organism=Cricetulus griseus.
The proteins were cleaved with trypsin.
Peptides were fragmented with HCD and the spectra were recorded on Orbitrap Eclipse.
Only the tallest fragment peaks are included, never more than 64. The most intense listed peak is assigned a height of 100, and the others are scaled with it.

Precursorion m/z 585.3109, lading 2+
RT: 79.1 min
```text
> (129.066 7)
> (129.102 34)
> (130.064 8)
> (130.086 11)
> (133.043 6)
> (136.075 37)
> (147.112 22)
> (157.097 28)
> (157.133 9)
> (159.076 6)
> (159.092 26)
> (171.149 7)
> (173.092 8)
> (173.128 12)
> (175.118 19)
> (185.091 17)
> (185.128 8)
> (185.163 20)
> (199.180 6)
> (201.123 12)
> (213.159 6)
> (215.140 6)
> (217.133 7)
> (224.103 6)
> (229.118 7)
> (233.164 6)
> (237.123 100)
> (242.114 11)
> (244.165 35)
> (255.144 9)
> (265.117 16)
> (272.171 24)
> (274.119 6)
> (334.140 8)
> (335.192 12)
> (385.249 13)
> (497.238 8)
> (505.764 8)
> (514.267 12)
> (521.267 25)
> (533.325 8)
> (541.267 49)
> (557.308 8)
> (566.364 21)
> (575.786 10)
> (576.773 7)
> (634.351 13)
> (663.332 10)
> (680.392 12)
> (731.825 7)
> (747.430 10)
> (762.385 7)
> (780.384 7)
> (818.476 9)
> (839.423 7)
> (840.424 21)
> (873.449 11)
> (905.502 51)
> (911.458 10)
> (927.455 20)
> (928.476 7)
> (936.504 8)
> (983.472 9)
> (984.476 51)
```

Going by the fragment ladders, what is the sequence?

Since the precursor at m/z 585.3109 has charge 2+, its neutral mass is 1168.607 Da.

y series from the C-terminal end, starting value H2O + H+ (19.018):
y1 147.112: +128.094 = K
y3 335.192: +188.080 = perhaps G + M, or S + T (order unknown)
y4 521.267: +186.075 = W
y5 634.351: +113.084 = L/I
y6 747.430: +113.079 = L/I
y7 818.476: +71.046 = A
y8 905.502: +87.026 = S
The last y ion falls 264.11 short of MH+, which corresponds to perhaps T + Y (order unknown)

The steps fix [264.11]SALLW[188.080]K, where a mass stands for residues that they leave open. Leu and Ile weigh the same, so both are written L.

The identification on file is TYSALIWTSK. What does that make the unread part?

Gap 264.11 -> TY (264.111)
Gap 188.080 -> TS (188.080)
Peptide mass: 1168.613 Da (calculated).

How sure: secure, 99%
Fragment ions: y1-H2O+ = 129.102, y1-NH3+ = 130.086, imm(Y) = 136.075, y1+ = 147.112, imm(W) = 159.092, a2+ = 237.123, b2+ = 265.117, b3-H2O+ = 334.140, y3+ = 335.192, y4+ = 521.267, y5+ = 634.351, y6+ = 747.430, y7+ = 818.476, y8+ = 905.502